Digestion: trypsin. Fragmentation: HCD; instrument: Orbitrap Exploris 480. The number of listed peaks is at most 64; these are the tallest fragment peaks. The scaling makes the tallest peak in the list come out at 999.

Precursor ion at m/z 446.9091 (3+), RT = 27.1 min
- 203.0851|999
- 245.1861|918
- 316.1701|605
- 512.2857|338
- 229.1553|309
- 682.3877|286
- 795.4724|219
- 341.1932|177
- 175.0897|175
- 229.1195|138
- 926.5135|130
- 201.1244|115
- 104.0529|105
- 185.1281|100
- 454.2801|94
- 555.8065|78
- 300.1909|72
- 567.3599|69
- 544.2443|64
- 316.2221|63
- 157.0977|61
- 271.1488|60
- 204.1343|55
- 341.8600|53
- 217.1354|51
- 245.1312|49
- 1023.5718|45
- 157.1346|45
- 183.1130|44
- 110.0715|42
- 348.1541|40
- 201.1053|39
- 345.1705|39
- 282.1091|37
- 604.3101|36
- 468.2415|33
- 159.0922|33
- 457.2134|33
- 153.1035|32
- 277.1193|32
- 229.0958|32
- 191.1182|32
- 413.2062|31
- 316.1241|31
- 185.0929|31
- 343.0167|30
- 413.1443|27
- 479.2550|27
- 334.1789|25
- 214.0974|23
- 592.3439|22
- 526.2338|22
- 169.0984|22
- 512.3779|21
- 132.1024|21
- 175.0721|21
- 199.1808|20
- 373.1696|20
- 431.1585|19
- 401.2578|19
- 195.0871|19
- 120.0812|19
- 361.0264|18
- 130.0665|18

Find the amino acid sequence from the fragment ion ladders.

The 3+ precursor ion, m/z 446.9091, has neutral mass 1337.705 Da.

We read the y series from the C-terminus, starting from water plus a proton (19.018):
y2 204.1343: +185.1165 = a gap that could be G + K
y3 341.1932: +137.0589 = H
y4 454.2801: +113.0869 = L/I
y5 567.3599: +113.0798 = L/I
y6 682.3877: +115.0278 = D
y7 795.4724: +113.0847 = L/I
y8 926.5135: +131.0411 = M
y9 1023.5718: +97.0583 = P
The whole peptide (MH+) lies 315.14 above the last y ion, matching a gap that could be E + W

b ions: N-terminus first, starting mass one proton (1.007):
b2 229.1195: +228.1122 = a gap that could be D + L/I, or E + V, or M + P
b4 413.2062: +184.0867 = a gap that could be P + S
b5 544.2443: +131.0381 = M

Given the precursor mass, the b ion at 229.1195 and the y ion at 1023.5718 break bonds that are 87.03 apart: S

These singly charged ions give only part of the sequence: <gap 228.1122>SPMLDLLH<gap 185.1165>. Any L could be I.

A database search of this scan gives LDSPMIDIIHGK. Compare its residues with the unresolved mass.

228.1122: LD, 228.111 by calculation
185.1165: GK, 185.116 by calculation
Total: 1337.701 Da calculated, 1337.705 Da from the precursor.

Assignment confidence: secure
Fragment matches: 104.0529: imm(M) | 110.0715: imm(H) | 201.1244: a2 | 204.1343: y2 | 229.1195: b2 | 341.1932: y3 | 341.8600: y9^3 | 413.2062: b4 | 431.1585: DSPM internal | 454.2801: y4 | 457.2134: PMID internal | 512.2857: y9^2 | 526.2338: b5-H2O | 544.2443: b5 | 555.8065: y10^2 | 567.3599: y5 | 604.3101: y11-H2O^2 | 682.3877: y6 | 795.4724: y7 | 926.5135: y8 | 1023.5718: y9